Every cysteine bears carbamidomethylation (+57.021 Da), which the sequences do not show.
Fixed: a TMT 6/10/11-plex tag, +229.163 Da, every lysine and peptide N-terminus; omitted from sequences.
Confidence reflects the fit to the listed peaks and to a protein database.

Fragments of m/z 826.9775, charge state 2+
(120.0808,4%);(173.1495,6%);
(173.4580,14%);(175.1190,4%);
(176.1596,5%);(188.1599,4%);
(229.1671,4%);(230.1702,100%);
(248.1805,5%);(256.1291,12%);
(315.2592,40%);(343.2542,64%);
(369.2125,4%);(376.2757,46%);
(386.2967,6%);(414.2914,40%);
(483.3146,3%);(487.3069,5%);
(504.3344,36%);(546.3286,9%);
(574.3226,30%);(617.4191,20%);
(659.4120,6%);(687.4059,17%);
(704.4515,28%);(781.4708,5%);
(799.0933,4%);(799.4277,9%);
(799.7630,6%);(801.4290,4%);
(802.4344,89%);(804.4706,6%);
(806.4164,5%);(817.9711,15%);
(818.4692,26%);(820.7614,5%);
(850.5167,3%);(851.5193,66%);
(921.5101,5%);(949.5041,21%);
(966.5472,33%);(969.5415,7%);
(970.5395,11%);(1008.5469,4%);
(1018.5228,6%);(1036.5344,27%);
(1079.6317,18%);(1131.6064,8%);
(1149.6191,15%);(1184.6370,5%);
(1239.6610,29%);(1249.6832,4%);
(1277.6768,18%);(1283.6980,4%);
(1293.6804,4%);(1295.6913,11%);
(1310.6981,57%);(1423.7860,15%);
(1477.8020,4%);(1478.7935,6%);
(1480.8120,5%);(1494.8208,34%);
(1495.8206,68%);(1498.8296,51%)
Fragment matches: y1 at 376.2757 | y2 at 504.3344 | y3 at 617.4191 | y4 at 704.4515 | y5 at 851.5193 | y6 at 966.5472 | y7 at 1079.6317 | y8 at 1239.6610 | y9 at 1310.6981 | b1 at 343.2542 | b2 at 414.2914 | b3 at 574.3226 | b4 at 687.4059 | b5 at 802.4344 | b6 at 949.5041 | b7 at 1036.5344 | b8 at 1149.6191 | b9 at 1277.6768 | y2-NH3 at 487.3069 | y9-NH3 at 1293.6804 | b7-H2O at 1018.5228 | b8-H2O at 1131.6064 | a1 at 315.2592 | a2 at 386.2967 | a3 at 546.3286 | a4 at 659.4120 | a6 at 921.5101 | a9 at 1249.6832 | parent-H2O 2+ at 817.9711 | parent-NH3 2+ at 818.4692 | imm F at 120.0808 | tag ion at 230.1702
Peptide: IACLDFSLQK (firm)
Molecular formula: C69[13C]8H127N15[15N]2O20S | Mass error: +1.9 ppm | Matched intensity: 73% | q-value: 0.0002 | Species: Homo sapiens | Neutral mass: 1651.940 Da | Order taken from the database: none

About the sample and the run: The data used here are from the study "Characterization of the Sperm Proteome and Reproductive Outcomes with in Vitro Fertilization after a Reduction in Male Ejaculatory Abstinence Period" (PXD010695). organism=Homo sapiens. Sample conditions: material: sperm from semen; clinical group: normal. The sample was digested using trypsin. Which instrument and fragmentation? Orbitrap Fusion and HCD.